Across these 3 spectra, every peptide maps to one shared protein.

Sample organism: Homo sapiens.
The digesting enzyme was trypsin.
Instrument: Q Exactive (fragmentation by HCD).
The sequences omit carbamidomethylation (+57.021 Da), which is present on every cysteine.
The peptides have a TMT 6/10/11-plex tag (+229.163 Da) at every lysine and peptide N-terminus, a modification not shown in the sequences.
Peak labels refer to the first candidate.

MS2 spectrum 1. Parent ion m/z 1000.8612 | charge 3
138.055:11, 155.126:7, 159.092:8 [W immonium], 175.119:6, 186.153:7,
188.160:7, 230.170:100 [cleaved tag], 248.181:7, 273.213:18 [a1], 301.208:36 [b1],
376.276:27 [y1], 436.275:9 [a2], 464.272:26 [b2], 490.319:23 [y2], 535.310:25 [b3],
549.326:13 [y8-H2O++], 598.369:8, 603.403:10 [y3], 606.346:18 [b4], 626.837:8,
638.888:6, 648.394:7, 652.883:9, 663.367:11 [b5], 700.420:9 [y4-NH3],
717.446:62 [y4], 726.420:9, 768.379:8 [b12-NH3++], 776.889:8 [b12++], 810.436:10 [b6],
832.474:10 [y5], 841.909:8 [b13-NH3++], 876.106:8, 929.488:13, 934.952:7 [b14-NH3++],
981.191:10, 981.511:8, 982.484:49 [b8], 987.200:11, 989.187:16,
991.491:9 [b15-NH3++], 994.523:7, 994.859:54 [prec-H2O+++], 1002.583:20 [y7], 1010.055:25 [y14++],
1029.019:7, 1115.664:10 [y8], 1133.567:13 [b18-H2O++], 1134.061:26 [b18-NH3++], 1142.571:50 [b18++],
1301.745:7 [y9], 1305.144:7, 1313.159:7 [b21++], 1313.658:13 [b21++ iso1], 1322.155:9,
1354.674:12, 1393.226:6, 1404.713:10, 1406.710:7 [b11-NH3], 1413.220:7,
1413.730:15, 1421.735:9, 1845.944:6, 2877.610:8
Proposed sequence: AYAAGFGDRREEFWLGLDNLNK [confident]

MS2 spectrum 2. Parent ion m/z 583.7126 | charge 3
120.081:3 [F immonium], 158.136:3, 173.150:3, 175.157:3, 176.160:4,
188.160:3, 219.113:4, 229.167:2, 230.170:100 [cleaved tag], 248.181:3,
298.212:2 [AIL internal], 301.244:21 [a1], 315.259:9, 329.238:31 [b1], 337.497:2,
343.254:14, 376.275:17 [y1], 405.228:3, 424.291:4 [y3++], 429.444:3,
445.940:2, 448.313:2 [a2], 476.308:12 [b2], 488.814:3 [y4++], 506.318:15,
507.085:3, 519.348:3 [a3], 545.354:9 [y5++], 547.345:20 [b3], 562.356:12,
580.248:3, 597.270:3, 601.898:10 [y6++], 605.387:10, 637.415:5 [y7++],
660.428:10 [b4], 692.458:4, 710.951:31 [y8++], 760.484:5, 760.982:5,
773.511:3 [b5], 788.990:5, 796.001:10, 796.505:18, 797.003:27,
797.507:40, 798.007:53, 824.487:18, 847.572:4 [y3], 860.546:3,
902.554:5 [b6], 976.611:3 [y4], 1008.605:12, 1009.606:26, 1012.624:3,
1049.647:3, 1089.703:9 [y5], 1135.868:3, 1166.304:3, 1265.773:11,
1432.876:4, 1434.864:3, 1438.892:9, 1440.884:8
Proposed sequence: VFAILENKK [confident]

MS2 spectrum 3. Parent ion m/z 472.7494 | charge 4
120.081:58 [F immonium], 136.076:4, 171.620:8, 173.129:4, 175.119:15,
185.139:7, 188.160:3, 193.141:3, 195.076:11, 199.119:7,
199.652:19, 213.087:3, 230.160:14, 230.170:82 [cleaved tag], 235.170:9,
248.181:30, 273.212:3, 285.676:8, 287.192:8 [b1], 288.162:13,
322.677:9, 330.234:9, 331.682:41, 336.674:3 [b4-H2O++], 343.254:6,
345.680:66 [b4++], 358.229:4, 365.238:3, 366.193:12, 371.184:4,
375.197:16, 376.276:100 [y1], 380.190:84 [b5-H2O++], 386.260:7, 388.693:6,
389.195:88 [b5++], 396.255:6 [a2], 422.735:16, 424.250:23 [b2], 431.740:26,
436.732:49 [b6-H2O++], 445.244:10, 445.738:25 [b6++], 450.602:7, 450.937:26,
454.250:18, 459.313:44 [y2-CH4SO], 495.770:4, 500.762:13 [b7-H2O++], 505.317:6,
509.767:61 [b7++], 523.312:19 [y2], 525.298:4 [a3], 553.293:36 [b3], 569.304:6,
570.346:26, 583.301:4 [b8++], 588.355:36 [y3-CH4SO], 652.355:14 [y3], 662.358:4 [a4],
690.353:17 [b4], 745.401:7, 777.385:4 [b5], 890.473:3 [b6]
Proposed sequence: GHEHSIQFAEM[Oxidation]K [confident]

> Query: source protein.
Tenascin (TNC, P24821).